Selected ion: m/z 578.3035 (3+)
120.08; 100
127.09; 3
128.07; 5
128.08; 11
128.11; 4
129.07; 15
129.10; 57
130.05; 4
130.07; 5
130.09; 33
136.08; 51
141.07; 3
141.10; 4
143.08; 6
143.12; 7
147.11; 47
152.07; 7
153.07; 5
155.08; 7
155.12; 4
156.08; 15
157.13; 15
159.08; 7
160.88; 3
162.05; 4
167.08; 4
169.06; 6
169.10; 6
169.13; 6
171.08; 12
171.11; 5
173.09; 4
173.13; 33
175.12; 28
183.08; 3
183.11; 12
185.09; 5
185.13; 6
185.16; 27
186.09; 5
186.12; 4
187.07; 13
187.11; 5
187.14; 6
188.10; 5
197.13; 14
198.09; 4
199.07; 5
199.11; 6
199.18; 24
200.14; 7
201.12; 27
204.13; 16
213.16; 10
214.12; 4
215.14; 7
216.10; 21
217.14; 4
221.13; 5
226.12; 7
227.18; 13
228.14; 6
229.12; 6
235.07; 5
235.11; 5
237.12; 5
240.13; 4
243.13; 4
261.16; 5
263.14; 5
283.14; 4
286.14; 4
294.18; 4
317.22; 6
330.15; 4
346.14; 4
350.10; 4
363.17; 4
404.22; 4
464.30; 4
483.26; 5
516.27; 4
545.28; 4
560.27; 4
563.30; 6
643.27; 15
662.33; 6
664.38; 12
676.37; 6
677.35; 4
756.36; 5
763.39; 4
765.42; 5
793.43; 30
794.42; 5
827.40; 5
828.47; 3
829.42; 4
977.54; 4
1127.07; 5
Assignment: RPPLAEELALSM[Oxidation]DFK
Assignment confidence: 0.99
Formula: C77H125N19O24S; Precursor error: +1.2 ppm; Cleavages seen: 8 of 14; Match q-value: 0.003; Source protein: Transmembrane ascorbate-dependent reductase CYB561 (LOC100230293, H0YUR3); Taxon: Taeniopygia guttata; Order not shown by the fragments: R1-L4, A5-E6, S11-D13
Fragment ions:
ion	m/z
y(1)+	147.11
y(2)+	294.18
y(5)+	643.27
y(6)+	756.36
y(7)+	827.40
b(4)+	464.30
b(6)+	664.38
b(7)+	793.43
b(9)+	977.54
y(1)-H2O+	129.10
y(1)-NH3+	130.09
a(7)+	765.42
internal SM[Oxidation]D	350.10
imm F	120.08

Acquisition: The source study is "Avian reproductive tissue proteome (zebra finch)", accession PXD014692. The sample was sourced from Taeniopygia guttata. The peptides result from digestion with trypsin. Instrument: Q Exactive (fragmentation by HCD).